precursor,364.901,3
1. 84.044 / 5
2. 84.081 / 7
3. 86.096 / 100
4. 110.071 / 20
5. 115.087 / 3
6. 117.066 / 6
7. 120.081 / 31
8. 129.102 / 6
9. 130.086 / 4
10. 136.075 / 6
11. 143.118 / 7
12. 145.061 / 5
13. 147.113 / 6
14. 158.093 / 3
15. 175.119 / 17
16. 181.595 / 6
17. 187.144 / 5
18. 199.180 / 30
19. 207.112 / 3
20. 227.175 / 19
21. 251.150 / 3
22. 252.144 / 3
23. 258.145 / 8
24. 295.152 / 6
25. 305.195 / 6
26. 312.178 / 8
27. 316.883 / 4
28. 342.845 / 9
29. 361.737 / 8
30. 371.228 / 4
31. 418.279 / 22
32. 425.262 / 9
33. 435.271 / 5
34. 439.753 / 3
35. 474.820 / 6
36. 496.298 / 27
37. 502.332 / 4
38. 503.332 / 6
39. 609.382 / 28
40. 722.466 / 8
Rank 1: SGIIIIAIHR (prob. 0.99)
Modified residues: none; Chemical formula: C50H89N15O12; Theoretical neutral mass: 1091.6815 Da; Protein: Metalloreductase STEAP4 (STEAP4, Q687X5); Protein's organism: Homo sapiens; Residues the ladder does not order: none
What each peak is: 86.10: L/I immonium, 110.07: H immonium, 117.07: a2, 145.06: b2, 158.09: y1-NH3, 175.12: y1, 199.18: internal-II-CO, 227.18: internal-II, 251.15: internal-IH, 258.15: b3, 295.15: y2-NH3, 305.20: y5²⁺, 312.18: y2, 316.88: y8³⁺, 361.74: y6²⁺, 371.23: b4, 418.28: y7²⁺, 425.26: y3, 435.27: internal-IAIH, 474.82: y8²⁺, 496.30: y4, 503.33: y9²⁺, 609.38: y5, 722.47: y6

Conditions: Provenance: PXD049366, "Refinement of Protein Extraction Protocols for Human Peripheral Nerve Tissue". The sample was obtained from Homo sapiens. Sample details: material: sural nerve tissue, fresh frozen; extract: RIPA buffer then 8 M urea, Bullet Blender; dose: 4700 µg tissue. The protease here was trypsin. MS2 spectra: HCD, acquired on Orbitrap Eclipse.